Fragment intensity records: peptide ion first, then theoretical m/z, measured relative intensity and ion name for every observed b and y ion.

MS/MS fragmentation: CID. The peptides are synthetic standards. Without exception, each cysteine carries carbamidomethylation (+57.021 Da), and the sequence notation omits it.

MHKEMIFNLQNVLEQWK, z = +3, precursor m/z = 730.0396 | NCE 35
(269.107 10) [b2]
(329.146 1) [b5++]
(333.192 12) [y2]
(352.192 1) [y5++]
(385.688 1) [b6++]
(397.202 3) [b3]
(458.748 1) [y7++]
(459.222 9) [b7++]
(461.251 14) [y3]
(516.244 14) [b8++]
(522.777 10) [y8++]
(526.244 6) [b4]
(572.786 27) [b9++]
(579.319 10) [y9++]
(590.293 48) [y4]
(636.815 42) [b10++]
(657.285 15) [b5]
(693.836 45) [b11++]
(703.377 100) [y5]
(709.875 10) [y11++]
(743.371 47) [b12++]
(766.417 5) [y12++]
(770.369 24) [b6]
(799.913 59) [b13++]
(802.446 34) [y6]
(831.937 3) [y13++]
(864.434 37) [b14++]
(896.459 4) [y14++]
(916.489 80) [y7]
(917.437 55) [b7]
(928.463 41) [b15++]
(960.506 36) [y15++]
(1021.503 65) [b16++]
(1031.480 14) [b8]
(1044.547 44) [y8]
(1144.564 12) [b9]
(1157.631 11) [y9]
(1271.674 6) [y10]
(1272.623 9) [b10]
(1386.666 1) [b11]
(1418.743 1) [y11]
(1485.734 1) [b12]
(1531.827 1) [y12]
(1598.818 1) [b13]

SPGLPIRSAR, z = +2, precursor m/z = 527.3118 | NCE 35
(175.119 34) [y1]
(185.092 21) [b2]
(242.114 70) [b3]
(246.156 6) [y2]
(333.188 20) [y3]
(350.217 34) [y6++]
(355.198 50) [b4]
(406.759 26) [y7++]
(435.269 100) [y8++]
(440.256 16) [b9++]
(452.250 6) [b5]
(483.796 73) [y9++]
(489.289 17) [y4]
(565.334 4) [b6]
(602.373 4) [y5]
(699.426 76) [y6]
(721.436 9) [b7]
(808.468 11) [b8]
(812.510 8) [y7]
(869.532 7) [y8]
(879.505 61) [b9]

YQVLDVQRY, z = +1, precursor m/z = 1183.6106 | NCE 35
(338.182 1) [y2]
(391.198 3) [b3]
(466.241 4) [y3]
(504.282 1) [b4]
(565.309 85) [y4]
(619.309 4) [b5]
(680.336 8) [y5]
(718.377 4) [b6]
(793.420 2) [y6]
(846.436 2) [b7]
(892.489 4) [y7]
(1002.537 26) [b8]
(1020.547 100) [y8]

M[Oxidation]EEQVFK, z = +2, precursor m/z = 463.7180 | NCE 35
(147.113 20) [y1]
(261.158 3) [y4++]
(277.085 30) [b2]
(294.181 83) [y2]
(325.679 1) [y5++]
(390.200 1) [y6++]
(393.250 19) [y3]
(406.128 23) [b3]
(521.308 38) [y4]
(534.186 10) [b4]
(633.255 44) [b5]
(650.351 100) [y5]
(779.393 25) [y6]
(780.323 35) [b6]

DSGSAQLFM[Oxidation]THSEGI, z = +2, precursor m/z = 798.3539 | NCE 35
(260.088 1) [b3]
(318.166 1) [y3]
(347.120 5) [b4]
(405.198 4) [y4]
(418.157 8) [b5]
(469.208 1) [y8++]
(542.257 16) [y5]
(546.215 15) [b6]
(589.779 2) [y10++]
(596.259 3) [b11++]
(625.298 10) [y11++]
(639.775 4) [b12++]
(643.305 30) [y6]
(659.299 46) [b7]
(668.814 5) [y12++]
(697.324 21) [y13++]
(704.296 62) [b13++]
(732.807 22) [b14++]
(740.840 8) [y14++]
(790.340 31) [y7]
(806.368 12) [b8]
(937.408 100) [y8]
(953.403 15) [b9]
(1050.492 56) [y9]
(1054.451 7) [b10]
(1178.551 26) [y10]
(1191.510 9) [b11]
(1249.588 13) [y11]
(1278.542 4) [b12]
(1336.620 1) [y12]
(1393.642 1) [y13]
(1407.584 3) [b13]
(1464.606 1) [b14]

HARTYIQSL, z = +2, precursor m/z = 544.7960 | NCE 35
(209.103 4) [b2]
(219.134 7) [y2]
(233.630 1) [b4++]
(315.161 2) [b5++]
(347.193 4) [y3]
(365.204 2) [b3]
(371.703 9) [b6++]
(435.733 100) [b7++]
(460.277 1) [y4]
(466.252 1) [b4]
(479.249 56) [b8++]
(623.340 1) [y5]
(629.315 8) [b5]
(724.388 1) [y6]
(742.399 30) [b6]
(870.458 20) [b7]
(880.489 6) [y7]
(951.526 6) [y8]
(957.490 1) [b8]

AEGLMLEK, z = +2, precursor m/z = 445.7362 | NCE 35
(147.113 2) [y1]
(201.087 32) [b2]
(258.108 4) [b3]
(276.155 3) [y2]
(317.186 1) [y5++]
(345.696 1) [y6++]
(371.193 4) [b4]
(389.239 5) [y3]
(410.218 2) [y7++]
(502.233 2) [b5]
(520.280 11) [y4]
(615.317 2) [b6]
(633.364 3) [y5]
(690.385 100) [y6]
(744.360 4) [b7]
(819.428 2) [y7]

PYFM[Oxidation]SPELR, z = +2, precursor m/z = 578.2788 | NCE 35
(175.119 2) [y1]
(261.123 31) [b2]
(288.203 40) [y2]
(301.169 1) [y5++]
(374.687 1) [y6++]
(408.192 15) [b3]
(417.246 1) [y3]
(448.221 10) [y7++]
(514.298 24) [y4]
(529.752 12) [y8++]
(555.227 17) [b4]
(601.330 37) [y5]
(642.259 9) [b5]
(739.312 1) [b6]
(748.366 36) [y6]
(868.355 29) [b7]
(895.434 100) [y7]
(981.439 4) [b8]
(1058.498 13) [y8]